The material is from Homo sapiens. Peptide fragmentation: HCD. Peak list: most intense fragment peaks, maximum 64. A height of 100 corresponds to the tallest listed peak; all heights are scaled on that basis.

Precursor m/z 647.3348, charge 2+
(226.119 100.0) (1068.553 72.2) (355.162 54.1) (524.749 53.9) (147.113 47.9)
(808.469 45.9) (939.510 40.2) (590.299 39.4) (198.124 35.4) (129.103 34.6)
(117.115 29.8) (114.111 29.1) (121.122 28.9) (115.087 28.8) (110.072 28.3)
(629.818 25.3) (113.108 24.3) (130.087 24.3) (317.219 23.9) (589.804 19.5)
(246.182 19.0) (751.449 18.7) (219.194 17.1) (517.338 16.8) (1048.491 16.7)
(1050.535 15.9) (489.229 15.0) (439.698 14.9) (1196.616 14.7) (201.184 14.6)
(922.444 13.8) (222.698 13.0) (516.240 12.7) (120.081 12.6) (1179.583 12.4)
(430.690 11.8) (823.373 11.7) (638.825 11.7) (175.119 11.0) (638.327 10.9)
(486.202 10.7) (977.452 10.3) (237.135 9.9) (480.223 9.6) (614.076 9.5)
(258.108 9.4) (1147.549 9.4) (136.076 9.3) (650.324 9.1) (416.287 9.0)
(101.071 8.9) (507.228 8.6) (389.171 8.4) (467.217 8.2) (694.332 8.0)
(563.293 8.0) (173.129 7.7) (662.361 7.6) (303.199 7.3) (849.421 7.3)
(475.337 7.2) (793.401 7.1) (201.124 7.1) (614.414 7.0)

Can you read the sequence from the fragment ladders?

With a charge of 2+, the precursor at m/z 647.3348 amounts to 1292.655 Da as a neutral molecule.

Stepping through the y ions from the C-terminus, beginning from water plus a proton (19.018):
y1 147.113: +128.095 = K
y2 246.182: +99.069 = V
y3 317.219: +71.037 = A
y4 416.287: +99.068 = V
y5 517.338: +101.051 = T
y7 751.449: +234.111 = a gap that could be A + Y, or F + S, or H + P
y8 808.469: +57.020 = G
y9 939.510: +131.041 = M
y10 1068.553: +129.043 = E
y11 1196.616: +128.063 = Q
How far from the last y ion to MH+? 97.05 = P

b series from the N-terminal end, starting value H+ (1.007):
b2 226.119: +225.112 = a gap that could be P + Q
b3 355.162: +129.043 = E
b4 486.202: +131.040 = M
b 977.452: +491.250 = residues not identified by this step
b 1048.491: +71.039 = A
b 1147.549: +99.058 = V
From the last b ion to the whole peptide (MH+ - H2O): 128.10 = K

Partial sequence: PQEMG(234.111 Da)TVAVK.

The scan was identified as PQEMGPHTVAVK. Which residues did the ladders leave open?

234.111 = PH (calculated 234.112)
The whole peptide comes to 1292.655 Da, against 1292.655 measured.

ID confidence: 99%
Labelled peaks: b2 at 226.12 | y10 at 1068.55 | b3 at 355.16 | b10 2+ at 524.75 | y1 at 147.11 | y8 at 808.47 | y9 at 939.51 | y11-NH3 2+ at 590.30 | a2 at 198.12 | y1-H2O at 129.10 | imm H at 110.07 | y1-NH3 at 130.09 | y3 at 317.22 | y11-H2O 2+ at 589.80 | y2 at 246.18 | y7 at 751.45 | y5 at 517.34 | b10 at 1048.49 | y10-H2O at 1050.54 | b9 2+ at 489.23 | b8 2+ at 439.70 | y11 at 1196.62 | b10-NH3 2+ at 516.24 | y11-NH3 at 1179.58 | b8-H2O 2+ at 430.69 | prec-NH3 2+ at 638.83 | prec-H2O 2+ at 638.33 | b4 at 486.20 | b9 at 977.45 | b9-H2O 2+ at 480.22 | int. QE at 258.11 | b11 at 1147.55 | y4 at 416.29 | imm Q at 101.07 | b7 2+ at 389.17 | int. TV-CO at 173.13 | int. TV at 201.12